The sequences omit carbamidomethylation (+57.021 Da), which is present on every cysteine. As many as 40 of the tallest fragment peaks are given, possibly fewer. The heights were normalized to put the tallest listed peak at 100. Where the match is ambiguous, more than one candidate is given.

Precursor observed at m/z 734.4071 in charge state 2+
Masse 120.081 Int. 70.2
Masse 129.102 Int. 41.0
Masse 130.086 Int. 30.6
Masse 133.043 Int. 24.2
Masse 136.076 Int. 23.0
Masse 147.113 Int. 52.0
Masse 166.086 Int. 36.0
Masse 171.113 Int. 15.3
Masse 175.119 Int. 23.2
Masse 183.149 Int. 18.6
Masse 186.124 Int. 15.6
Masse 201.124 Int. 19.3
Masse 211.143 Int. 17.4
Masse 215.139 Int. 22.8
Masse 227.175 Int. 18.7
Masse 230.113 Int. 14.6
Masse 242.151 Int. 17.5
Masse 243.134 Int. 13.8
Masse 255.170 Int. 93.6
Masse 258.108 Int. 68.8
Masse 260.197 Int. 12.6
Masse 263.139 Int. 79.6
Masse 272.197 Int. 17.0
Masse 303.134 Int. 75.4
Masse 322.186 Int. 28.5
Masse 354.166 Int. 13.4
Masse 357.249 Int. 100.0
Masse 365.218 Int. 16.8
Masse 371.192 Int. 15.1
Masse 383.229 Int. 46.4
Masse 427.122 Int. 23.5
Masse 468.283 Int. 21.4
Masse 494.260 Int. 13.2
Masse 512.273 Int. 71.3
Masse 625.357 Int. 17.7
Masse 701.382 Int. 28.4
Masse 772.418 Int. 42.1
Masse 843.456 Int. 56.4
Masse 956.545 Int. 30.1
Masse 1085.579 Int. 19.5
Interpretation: (+27.99)-LLQELAASEQPLK (strong, 85%)
Mods: formylation on the N-terminus
Error: +1.1 ppm
Share of listed intensity explained: 66%
Residues whose order the peaks leave open: L1-L2, S8-Q10
Annotated peaks:
Masse 120.081 Int. 70.2 none
Masse 129.102 Int. 41.0 y1-H2O
Masse 130.086 Int. 30.6 y1-NH3
Masse 133.043 Int. 24.2 none
Masse 136.076 Int. 23.0 none
Masse 147.113 Int. 52.0 y1
Masse 166.086 Int. 36.0 none
Masse 171.113 Int. 15.3 none
Masse 175.119 Int. 23.2 none
Masse 183.149 Int. 18.6 int. PL-CO
Masse 186.124 Int. 15.6 none
Masse 201.124 Int. 19.3 none
Masse 211.143 Int. 17.4 int. PL
Masse 215.139 Int. 22.8 int. EL-CO
Masse 227.175 Int. 18.7 a2
Masse 230.113 Int. 14.6 int. AAS
Masse 242.151 Int. 17.5 int. LQ
Masse 243.134 Int. 13.8 int. EL
Masse 255.170 Int. 93.6 b2
Masse 258.108 Int. 68.8 int. QE
Masse 260.197 Int. 12.6 y2
Masse 263.139 Int. 79.6 none
Masse 272.197 Int. 17.0 none
Masse 303.134 Int. 75.4 none
Masse 322.186 Int. 28.5 none
Masse 354.166 Int. 13.4 none
Masse 357.249 Int. 100.0 y3
Masse 365.218 Int. 16.8 b3-H2O
Masse 371.192 Int. 15.1 int. LQE
Masse 383.229 Int. 46.4 b3
Masse 427.122 Int. 23.5 none
Masse 468.283 Int. 21.4 y4-NH3
Masse 494.260 Int. 13.2 b4-H2O
Masse 512.273 Int. 71.3 b4
Masse 625.357 Int. 17.7 b5
Masse 701.382 Int. 28.4 y6
Masse 772.418 Int. 42.1 y7
Masse 843.456 Int. 56.4 y8
Masse 956.545 Int. 30.1 y9
Masse 1085.579 Int. 19.5 y10

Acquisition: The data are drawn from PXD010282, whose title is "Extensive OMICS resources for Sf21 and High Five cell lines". Species in the dataset: Spodoptera frugiperda and Trichoplusia ni. Sample details: strain: Sf21; material: cells; extract: tryptic peptides, high pH reversed-phase prefractionated; method: MaxQuant Andromeda peak list, HCD FTMS. Enzyme used for proteolysis: trypsin. Note that fragments of known charge are reported as if singly charged.